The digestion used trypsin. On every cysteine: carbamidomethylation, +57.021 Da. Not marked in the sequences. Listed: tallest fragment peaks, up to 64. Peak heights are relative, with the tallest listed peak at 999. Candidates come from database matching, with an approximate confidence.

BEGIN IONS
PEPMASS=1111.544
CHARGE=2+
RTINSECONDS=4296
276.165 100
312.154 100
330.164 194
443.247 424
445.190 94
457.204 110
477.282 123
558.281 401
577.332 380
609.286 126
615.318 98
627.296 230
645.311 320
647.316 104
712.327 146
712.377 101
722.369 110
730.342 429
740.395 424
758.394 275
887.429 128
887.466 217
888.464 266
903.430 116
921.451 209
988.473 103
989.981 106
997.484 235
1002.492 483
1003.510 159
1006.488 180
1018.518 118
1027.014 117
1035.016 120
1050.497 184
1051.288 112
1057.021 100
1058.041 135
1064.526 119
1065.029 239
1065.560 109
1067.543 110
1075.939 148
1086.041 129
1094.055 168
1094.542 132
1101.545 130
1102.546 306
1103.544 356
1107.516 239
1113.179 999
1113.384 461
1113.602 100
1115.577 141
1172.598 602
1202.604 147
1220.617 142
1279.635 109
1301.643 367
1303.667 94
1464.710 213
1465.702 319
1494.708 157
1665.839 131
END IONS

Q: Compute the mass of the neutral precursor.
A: 2221.073 Da. Working: subtract the proton mass 1.00728 from the m/z, then multiply by 2.

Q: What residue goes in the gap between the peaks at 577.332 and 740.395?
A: The peaks are 163.063 apart, matching tyrosine (Y) with residue mass 163.063.

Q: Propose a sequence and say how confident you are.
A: SIEIDSLYEGIDFYTSITR
Conf.: 0.99

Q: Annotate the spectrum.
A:
y2: 276.165
b3-18: 312.154
b3: 330.164
b4: 443.247
b5: 558.281
y5: 577.332
b6-18: 627.296
b6: 645.311
y6: 740.395
b7: 758.394
y7: 887.466
b8-18: 903.430
b8: 921.451
y8: 1002.492
b9: 1050.497
precursor-18^2+: 1102.546
b10: 1107.516
y9: 1115.577
y10: 1172.598
b11-18: 1202.604
b11: 1220.617
y11: 1301.643
y12: 1464.710
y12 iso1: 1465.702

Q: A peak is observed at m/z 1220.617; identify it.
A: At m/z 1220.617 the ion is b11, which denotes the first 11 residues (SIEIDSLYEGI), charge 1+.

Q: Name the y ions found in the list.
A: y2, y5, y6, y7, y8, y9, y10, y11 and y12.

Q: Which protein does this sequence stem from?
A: Heat shock cognate 71 kDa protein (HSPA8, P11142), residues 281 to 299.

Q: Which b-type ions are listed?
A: b3, b4, b5, b6, b7, b8, b9, b10 and b11.